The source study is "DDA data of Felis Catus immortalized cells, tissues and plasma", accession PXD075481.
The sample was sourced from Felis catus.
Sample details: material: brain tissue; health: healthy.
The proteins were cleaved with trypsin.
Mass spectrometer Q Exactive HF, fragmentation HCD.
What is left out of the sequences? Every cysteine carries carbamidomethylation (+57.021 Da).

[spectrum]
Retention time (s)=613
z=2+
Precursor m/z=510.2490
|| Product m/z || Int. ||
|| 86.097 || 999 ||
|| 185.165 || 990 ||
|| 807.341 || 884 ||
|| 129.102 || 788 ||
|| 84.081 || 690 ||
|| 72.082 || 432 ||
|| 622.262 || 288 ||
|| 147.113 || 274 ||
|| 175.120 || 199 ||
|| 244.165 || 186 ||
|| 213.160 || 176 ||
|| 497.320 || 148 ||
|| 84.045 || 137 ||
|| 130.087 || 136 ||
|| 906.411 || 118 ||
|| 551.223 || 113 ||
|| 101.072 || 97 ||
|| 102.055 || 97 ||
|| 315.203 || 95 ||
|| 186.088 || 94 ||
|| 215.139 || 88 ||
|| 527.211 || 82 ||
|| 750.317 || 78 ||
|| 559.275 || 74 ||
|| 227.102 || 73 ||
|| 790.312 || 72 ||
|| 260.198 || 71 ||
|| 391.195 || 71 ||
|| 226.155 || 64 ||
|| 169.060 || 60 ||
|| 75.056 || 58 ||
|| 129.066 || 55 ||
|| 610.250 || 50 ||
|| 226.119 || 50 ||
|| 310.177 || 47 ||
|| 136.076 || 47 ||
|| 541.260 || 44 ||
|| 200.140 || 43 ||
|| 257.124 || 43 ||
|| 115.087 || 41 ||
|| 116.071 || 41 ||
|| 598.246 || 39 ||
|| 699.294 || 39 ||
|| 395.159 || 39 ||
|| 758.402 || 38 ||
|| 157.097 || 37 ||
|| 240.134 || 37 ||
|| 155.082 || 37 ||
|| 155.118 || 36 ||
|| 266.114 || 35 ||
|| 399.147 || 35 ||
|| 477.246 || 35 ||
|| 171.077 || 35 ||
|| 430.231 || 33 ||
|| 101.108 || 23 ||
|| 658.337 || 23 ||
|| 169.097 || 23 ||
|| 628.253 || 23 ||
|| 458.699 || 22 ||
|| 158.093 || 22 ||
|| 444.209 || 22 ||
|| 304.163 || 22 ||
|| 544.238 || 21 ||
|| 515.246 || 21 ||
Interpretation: LVGQACSER [0.99]
Intensity explained: 65%
Bonds covered: 8 of 8
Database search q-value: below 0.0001
Protein: arginyltransferase (ATE1, A0ABI7X364)
Protein positions: 716-724
Organism: Felis catus
Residues the ladder does not order: none
Peaks accounted for: 86.097 = imm L/I, 185.165 = a(2), 807.341 = y(7), 129.102 = internal-VG-CO, 72.082 = imm V, 622.262 = y(5), 175.120 = y(1), 213.160 = b(2), 84.045 = imm E-H2O, 906.411 = y(8), 551.223 = y(4), 101.072 = imm Q, 102.055 = imm E, 186.088 = internal-GQ, 750.317 = y(6), 790.312 = y(7)-NH3, 391.195 = y(3), 257.124 = internal-GQA, 157.097 = internal-VG, 158.093 = y(1)-NH3, 304.163 = y(2)